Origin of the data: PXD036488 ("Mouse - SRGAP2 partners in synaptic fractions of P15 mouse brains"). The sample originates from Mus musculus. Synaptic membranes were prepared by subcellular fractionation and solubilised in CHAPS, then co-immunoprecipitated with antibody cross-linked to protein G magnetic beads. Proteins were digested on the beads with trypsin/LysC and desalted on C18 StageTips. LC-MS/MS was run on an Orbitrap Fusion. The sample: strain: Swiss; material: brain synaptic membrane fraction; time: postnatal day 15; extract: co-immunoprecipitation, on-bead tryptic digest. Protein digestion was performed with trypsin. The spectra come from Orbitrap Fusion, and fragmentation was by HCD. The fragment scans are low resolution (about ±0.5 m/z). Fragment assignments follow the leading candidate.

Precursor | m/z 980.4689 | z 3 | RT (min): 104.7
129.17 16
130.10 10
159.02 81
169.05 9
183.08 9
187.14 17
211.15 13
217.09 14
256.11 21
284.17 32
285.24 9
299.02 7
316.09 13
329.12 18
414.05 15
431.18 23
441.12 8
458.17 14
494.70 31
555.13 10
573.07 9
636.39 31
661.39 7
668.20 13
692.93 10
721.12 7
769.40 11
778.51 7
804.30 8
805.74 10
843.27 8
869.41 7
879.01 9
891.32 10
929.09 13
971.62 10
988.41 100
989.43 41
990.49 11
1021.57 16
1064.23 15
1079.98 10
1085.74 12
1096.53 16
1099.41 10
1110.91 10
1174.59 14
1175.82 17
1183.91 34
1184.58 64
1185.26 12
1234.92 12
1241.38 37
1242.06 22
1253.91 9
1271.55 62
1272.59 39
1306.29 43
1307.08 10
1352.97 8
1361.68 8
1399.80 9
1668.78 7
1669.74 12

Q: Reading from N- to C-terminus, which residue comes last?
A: Lysine [K].

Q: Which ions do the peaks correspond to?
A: 129.17 is y1-18; 159.02 is W immonium; 217.09 is y2-17; 329.12 is b3; 458.17 is b4; 494.70 is y9^2; 555.13 is b5-18; 573.07 is b5; 636.39 is y11^2; 661.39 is b11-18^2; 692.93 is y12^2; 769.40 is b7 or b13-18^2; 778.51 is b13^2; 804.30 is y7; 879.01 is y15^2; 891.32 is y8; 988.41 is y9; 989.43 is y9 isotope; 1021.57 is y17^2; 1174.59 is y10; 1184.58 is y20^2; 1241.38 is y21^2; 1271.55 is y11; 1272.59 is y11 isotope; 1306.29 is y22^2; 1668.78 is b14

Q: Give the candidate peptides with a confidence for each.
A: AAWEDPVEWVRDTLPWPSAQQDQSK [99%]

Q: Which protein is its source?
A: Neuron navigator 1 (Nav1, Q8CH77), residues 1784 to 1808.

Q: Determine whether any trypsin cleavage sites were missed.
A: Number missed: 1, directly after R11.